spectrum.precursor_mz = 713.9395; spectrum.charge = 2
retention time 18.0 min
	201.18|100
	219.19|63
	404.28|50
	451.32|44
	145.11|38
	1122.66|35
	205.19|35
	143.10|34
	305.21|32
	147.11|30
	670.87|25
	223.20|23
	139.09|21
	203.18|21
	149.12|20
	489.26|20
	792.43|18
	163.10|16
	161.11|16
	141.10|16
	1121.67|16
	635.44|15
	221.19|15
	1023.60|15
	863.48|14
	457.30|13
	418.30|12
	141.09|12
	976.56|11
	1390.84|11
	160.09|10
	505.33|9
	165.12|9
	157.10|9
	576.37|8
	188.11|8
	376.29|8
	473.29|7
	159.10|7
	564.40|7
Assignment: (itraq8)-VTATDALK(itraq8)
Match probability: 99%
Mods: an iTRAQ 8-plex tag on the N-terminus and an iTRAQ 8-plex tag on K8
Formula: C49[13C]14H111N15[15N]2O19
Error: -0.6 ppm
Share of listed intensity explained: 27%
Cleavages seen: 6 of 7
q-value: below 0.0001
Matched peaks:
305.21	whole tag
376.29	a1
404.28	b1
451.32	y1
505.33	b2
564.40	y2
576.37	b3
635.44	y3
792.43	b5
863.48	b6
976.56	b7
1023.60	y7

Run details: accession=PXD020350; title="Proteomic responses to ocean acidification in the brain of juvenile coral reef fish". This one is from Acanthochromis polyacanthus. Experimental condition: material: whole brain; time: juvenile, 5 weeks old; extract: protein, tryptic peptides, SCX fractionated; mixed channels: control and elevated CO2 (short-term, long-term, inter-generational) for sensitive and tolerant parental phenotypes. Digestion of the proteins employed trypsin. Instrument | Q Exactive HF.